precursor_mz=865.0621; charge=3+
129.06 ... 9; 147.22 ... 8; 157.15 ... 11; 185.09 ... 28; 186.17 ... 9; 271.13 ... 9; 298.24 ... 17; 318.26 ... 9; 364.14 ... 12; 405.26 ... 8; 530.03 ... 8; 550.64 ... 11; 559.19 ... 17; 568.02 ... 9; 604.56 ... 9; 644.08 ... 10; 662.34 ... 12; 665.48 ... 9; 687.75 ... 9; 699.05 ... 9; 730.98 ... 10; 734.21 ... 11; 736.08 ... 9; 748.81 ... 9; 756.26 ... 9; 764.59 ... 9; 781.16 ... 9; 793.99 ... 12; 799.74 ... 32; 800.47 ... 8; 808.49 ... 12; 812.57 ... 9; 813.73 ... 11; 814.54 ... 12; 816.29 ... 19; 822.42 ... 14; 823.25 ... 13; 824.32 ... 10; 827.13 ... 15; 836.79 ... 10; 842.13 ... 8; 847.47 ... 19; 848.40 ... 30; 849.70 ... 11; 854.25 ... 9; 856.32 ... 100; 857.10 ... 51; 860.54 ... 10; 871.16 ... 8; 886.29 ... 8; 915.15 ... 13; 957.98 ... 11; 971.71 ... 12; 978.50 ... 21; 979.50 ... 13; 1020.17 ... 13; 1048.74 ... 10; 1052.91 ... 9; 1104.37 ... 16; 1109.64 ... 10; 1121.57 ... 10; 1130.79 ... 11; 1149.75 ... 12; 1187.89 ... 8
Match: TPHDEWDYAGVNVMMLSEQKDK [good]
Theoretical neutral mass: 2592.1625 Da; Precursor error: +0.8 ppm; Neutral mass: 2592.164 Da; Stretches of unproven order: T1-V13, L16-D21
Interpreted peaks: 129.06 is y1-H2O, 147.22 is y1, 808.49 is b14^2, 847.47 is y7, 978.50 is y8, 979.50 is y8 13C, 1109.64 is y9

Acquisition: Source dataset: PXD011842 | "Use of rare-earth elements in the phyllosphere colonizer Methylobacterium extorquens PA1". Origin (species): Methylorubrum extorquens PA1. Sample details: strain: PA1; material: bacterial cells; setting: in planta (Arabidopsis thaliana phyllosphere). The digest was prepared with trypsin. The measurements used Orbitrap Fusion as the mass spectrometer and HCD for fragmentation. Fragment tolerance: 0.5 m/z.